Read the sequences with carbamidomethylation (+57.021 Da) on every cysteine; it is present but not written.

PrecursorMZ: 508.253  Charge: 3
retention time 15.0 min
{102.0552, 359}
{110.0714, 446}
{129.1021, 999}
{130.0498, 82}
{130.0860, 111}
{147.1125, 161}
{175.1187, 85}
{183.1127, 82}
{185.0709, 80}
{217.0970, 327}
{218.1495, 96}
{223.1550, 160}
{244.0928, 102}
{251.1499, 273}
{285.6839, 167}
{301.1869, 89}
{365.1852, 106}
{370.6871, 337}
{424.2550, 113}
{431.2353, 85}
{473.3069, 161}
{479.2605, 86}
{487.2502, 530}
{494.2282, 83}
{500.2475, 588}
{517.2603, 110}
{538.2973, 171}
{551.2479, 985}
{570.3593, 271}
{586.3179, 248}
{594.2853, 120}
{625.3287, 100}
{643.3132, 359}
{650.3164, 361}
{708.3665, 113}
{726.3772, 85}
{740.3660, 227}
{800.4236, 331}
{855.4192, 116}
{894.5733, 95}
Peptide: ENIKASTEVGEM[Oxidation]AK
ID confidence: confident
Elemental formula: C62H107N17O25S | Explained intensity: 50% | Bond coverage: 7 of 13 | Neutral mass: 1521.737 Da | Stretches of unproven order: E1-N2, I3-E8
Peak labels:
{102.0552, 359} "a1"
{110.0714, 446} "?"
{129.1021, 999} "y1-H2O"
{130.0498, 82} "?"
{130.0860, 111} "y1-NH3"
{147.1125, 161} "y1"
{175.1187, 85} "?"
{183.1127, 82} "?"
{185.0709, 80} "?"
{217.0970, 327} "?"
{218.1495, 96} "y2"
{223.1550, 160} "?"
{244.0928, 102} "b2"
{251.1499, 273} "?"
{285.6839, 167} "?"
{301.1869, 89} "y3-CH4SO"
{365.1852, 106} "y3"
{370.6871, 337} "?"
{424.2550, 113} "?"
{431.2353, 85} "?"
{473.3069, 161} "?"
{479.2605, 86} "?"
{487.2502, 530} "y5-CH4SO"
{494.2282, 83} "y4"
{500.2475, 588} "?"
{517.2603, 110} "?"
{538.2973, 171} "b5-H2O"
{551.2479, 985} "y5"
{570.3593, 271} "?"
{586.3179, 248} "y6-CH4SO"
{594.2853, 120} "?"
{625.3287, 100} "b6-H2O"
{643.3132, 359} "?"
{650.3164, 361} "y6"
{708.3665, 113} "?"
{726.3772, 85} "b7-H2O"
{740.3660, 227} "?"
{800.4236, 331} "?"
{855.4192, 116} "b8-H2O"
{894.5733, 95} "?"

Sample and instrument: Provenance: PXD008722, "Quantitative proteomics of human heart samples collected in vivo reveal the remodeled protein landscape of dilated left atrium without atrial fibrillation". The sample was sourced from Homo sapiens. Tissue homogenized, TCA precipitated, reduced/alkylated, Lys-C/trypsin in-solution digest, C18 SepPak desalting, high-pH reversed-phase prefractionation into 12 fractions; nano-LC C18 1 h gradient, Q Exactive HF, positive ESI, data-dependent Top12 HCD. Sample details: material: right atrium biopsy; clinical group: mitral valve regurgitation; fraction: 2. Digestion of the proteins employed trypsin. Fragmentation by HCD.